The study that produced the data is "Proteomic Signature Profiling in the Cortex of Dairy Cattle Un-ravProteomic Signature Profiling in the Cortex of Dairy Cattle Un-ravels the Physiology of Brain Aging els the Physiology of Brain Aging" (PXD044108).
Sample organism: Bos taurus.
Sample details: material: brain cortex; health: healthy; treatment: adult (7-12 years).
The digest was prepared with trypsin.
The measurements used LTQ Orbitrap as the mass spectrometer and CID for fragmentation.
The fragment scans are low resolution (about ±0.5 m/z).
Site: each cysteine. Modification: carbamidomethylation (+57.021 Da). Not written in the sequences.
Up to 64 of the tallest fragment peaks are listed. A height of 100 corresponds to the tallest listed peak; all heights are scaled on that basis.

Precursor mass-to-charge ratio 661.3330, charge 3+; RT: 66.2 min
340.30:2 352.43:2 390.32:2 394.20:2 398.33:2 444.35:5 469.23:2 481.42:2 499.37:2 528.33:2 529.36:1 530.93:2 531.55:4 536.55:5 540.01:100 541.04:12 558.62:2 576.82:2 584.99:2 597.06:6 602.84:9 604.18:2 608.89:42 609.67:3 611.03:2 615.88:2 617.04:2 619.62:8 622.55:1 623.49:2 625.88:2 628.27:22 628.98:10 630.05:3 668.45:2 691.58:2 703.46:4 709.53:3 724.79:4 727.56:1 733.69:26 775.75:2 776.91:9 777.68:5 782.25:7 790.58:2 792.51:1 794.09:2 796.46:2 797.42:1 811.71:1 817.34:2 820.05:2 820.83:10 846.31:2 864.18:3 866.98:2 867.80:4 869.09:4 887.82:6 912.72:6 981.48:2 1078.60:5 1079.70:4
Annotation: y3 +SKR 390.32; y6 +PTD 703.46; y8^2 +PS 444.35; y10^2 +PS 536.55; y12^2 +PS 628.27; y14^2 +PI 733.69; y15^2 +S 776.91; y16^2 +S 820.83; y17^2 +S 864.18; y18^2 +P 912.72; y18^3 608.89; y18-H2O^3 602.84; y12-H2O^2 or y12-NH3^2 619.62
Putative peptide: TGPSSSPIPSPSPSPTDSKR
Confidence: very strong, 99%
Modifications: none
Chemical formula: C83H136N24O32
Intensity explained: 38%
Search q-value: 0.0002
Protein's organism: Bos taurus
Neutral mass: 1980.977 Da
Residues whose order the peaks leave open: T1-G2, P7-I8, P9-S10, P11-S12, P13-S14, P15-D17, S18-R20